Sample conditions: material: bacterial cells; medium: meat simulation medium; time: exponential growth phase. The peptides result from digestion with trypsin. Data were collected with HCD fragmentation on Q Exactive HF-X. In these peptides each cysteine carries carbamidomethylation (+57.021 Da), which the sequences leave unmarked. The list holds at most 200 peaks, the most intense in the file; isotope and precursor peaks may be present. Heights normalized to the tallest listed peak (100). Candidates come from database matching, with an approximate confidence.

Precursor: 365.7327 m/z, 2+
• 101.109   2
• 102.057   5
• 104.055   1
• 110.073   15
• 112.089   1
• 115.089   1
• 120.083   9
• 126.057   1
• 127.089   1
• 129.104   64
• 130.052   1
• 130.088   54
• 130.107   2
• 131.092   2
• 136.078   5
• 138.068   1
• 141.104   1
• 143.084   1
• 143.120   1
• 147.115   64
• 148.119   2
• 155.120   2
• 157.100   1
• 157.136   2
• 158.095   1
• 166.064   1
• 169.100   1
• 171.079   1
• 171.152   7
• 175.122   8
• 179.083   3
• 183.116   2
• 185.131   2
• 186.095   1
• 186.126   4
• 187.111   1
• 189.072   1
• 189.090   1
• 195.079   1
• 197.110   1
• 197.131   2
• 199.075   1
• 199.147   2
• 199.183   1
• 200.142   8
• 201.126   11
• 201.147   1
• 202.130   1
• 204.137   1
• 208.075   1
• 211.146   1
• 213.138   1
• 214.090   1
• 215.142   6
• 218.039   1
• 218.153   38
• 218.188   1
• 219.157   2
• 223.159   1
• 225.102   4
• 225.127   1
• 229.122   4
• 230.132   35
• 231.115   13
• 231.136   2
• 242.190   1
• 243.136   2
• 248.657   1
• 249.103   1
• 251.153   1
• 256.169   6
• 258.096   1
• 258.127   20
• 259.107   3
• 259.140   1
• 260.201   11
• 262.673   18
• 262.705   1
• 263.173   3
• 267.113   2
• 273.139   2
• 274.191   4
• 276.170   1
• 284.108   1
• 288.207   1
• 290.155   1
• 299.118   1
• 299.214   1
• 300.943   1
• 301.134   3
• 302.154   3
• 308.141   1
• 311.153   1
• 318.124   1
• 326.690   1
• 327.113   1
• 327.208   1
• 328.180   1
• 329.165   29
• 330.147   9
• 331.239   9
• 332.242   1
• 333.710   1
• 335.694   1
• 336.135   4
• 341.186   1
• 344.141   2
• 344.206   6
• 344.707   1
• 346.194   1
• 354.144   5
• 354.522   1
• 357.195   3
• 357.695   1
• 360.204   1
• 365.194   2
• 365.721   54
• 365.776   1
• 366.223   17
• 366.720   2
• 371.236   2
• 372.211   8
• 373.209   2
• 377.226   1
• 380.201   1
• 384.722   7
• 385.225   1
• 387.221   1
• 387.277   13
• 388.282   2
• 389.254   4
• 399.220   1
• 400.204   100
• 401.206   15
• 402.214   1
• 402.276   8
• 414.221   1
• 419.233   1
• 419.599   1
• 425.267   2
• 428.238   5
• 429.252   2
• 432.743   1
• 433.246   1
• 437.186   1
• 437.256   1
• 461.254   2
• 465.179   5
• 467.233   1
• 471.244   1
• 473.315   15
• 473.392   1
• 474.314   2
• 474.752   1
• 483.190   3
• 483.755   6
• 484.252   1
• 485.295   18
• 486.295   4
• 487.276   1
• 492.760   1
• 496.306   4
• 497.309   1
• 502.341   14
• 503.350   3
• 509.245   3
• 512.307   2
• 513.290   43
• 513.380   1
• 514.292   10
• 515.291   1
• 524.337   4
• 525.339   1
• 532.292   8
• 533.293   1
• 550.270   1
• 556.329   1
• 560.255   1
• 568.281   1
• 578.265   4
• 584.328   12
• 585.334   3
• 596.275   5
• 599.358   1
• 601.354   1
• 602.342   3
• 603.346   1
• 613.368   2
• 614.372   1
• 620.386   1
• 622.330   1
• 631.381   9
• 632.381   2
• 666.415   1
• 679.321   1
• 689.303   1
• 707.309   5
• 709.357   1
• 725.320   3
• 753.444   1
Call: KAEAIAK
How sure: 98%
Other possibilities: none
Modified residues: none | Precursor error: +16.9 ppm | Bond coverage: 5 of 6 | Measured neutral mass: 729.451 Da | Residues the ladder does not order: K1-A2
Peak identities: 147.115 is y1, 218.153 is y2, 331.239 is y3, 402.276 is y4, 200.142 is b2, 129.104 is y1-H2O, 130.088 is y1-NH3, 201.126 is y2-NH3, 183.116 is b2-NH3, 101.109 is a1, 256.169 is int AIA, 102.057 is imm E, 130.107 is y1-H2O 13C, 131.092 is y1-NH3 13C, 148.119 is y1 13C, 201.147 is b2 13C, 202.130 is y2-NH3 13C, 219.157 is y2 13C, 332.242 is y3 13C
Likely co-fragmented peptide: NVESGIAHIR, 3+, precursor 365.87. Ions: 175.122 is y1, 288.207 is y2, 425.267 is y3, 496.306 is y4, 666.415 is y6, 753.444 is y7